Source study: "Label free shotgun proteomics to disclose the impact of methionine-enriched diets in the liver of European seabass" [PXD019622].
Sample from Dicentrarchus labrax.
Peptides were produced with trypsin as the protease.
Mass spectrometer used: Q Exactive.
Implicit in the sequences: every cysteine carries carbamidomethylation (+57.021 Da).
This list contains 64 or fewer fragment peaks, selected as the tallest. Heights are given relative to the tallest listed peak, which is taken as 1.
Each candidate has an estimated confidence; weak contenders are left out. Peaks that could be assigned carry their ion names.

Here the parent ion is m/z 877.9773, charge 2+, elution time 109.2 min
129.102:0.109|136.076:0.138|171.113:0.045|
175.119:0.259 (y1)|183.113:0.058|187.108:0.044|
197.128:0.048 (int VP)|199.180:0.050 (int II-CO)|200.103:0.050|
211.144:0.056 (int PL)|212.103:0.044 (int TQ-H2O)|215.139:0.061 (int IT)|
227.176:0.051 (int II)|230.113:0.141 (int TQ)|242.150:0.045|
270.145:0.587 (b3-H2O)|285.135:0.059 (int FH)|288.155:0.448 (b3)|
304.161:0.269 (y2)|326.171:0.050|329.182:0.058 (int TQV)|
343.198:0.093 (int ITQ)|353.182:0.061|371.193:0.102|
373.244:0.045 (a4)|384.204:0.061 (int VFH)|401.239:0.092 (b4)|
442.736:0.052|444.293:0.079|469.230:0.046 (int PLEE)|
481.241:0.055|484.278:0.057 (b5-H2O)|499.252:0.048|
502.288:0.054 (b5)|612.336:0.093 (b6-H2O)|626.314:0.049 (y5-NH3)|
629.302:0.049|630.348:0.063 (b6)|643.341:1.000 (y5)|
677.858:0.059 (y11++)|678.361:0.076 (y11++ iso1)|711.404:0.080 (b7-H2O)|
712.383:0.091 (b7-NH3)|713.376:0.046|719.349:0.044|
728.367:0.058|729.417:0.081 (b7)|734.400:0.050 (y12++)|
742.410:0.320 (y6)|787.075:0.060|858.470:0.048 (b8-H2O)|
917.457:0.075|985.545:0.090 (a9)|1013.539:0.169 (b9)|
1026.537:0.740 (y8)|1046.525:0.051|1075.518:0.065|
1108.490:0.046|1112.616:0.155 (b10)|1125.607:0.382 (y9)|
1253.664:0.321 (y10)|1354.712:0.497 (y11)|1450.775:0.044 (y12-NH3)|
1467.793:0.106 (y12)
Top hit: SSIITQVFHVPLEER
Reliability: 99%
Formula: C79H127N21O24 | Calculated monoisotopic mass: 1753.9363 Da | Mass error: +2.1 ppm | Bonds covered: 9 of 14 | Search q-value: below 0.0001 | Protein match: Vigilin (hdlbpa, A0A8C4IMB9) | Location: 71-85 | Taxon: Dicentrarchus labrax | Order not shown by the fragments: S1-I3, F8-H9, P11-E13